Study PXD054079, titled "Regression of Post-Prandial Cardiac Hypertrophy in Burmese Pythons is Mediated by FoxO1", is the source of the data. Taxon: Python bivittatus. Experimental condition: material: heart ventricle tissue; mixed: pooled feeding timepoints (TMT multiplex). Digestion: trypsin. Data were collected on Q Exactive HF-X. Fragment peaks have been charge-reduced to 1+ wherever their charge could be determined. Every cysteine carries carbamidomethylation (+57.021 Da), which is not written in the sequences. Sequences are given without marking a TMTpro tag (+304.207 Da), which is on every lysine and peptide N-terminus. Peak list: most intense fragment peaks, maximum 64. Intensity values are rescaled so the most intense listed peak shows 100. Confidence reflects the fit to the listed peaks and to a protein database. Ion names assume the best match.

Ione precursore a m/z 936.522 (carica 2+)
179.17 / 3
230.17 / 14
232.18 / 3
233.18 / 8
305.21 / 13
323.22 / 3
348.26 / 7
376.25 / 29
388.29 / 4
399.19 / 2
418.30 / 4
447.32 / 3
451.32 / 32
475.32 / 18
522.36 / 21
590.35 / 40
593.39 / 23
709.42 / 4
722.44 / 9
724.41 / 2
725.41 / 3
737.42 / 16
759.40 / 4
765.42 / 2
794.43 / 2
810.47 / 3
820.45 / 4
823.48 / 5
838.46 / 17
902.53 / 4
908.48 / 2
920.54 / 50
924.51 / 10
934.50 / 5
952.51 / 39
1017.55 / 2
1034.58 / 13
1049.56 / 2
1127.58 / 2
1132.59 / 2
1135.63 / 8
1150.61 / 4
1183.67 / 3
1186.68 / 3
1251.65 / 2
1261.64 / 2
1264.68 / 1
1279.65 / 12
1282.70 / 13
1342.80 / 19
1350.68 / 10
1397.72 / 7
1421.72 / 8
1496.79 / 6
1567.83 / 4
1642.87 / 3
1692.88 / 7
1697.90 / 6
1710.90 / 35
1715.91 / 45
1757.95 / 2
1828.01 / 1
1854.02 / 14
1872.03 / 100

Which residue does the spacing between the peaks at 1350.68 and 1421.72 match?
Gap: 71.04 | Match: alanine (A) | Residue mass: 71.04

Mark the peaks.
451.32: y_1
522.36: y_2
593.39: y_3
722.44: y_4
823.48: y_5
920.54: y_6
1034.58: y_7
1135.63: y_8
1282.70: y_9
1397.72: y_10
1496.79: y_11
376.25: b_1
475.32: b_2
590.35: b_3
737.42: b_4
838.46: b_5
952.51: b_6
1049.56: b_7
1150.61: b_8
1279.65: b_9
1350.68: b_10
1421.72: b_11
902.53: y_6-H2O
1017.55: y_7-NH3
1264.68: y_9-H2O
820.45: b_5-H2O
934.50: b_6-H2O
1132.59: b_8-H2O
1261.64: b_9-H2O
348.26: a_1
447.32: a_2
709.42: a_4
810.47: a_5
924.51: a_6
1251.65: a_9
1872.03: p
399.19: internal PTEA
305.21: tag ion

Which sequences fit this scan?
1. AVDFTNPTEAAK | 99%

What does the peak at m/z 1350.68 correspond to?
That's b_10 at m/z 1350.68, in other words the first 10 residues (AVDFTNPTEA), charge 1+.

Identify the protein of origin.
Angiotensinogen (AGT, A0A9F2NPY3), residues 215 to 226.

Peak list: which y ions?
y1, y2, y3, y4, y5, y6, y7, y8, y9, y10 and y11.

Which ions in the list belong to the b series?
b1, b2, b3, b4, b5, b6, b7, b8, b9, b10 and b11.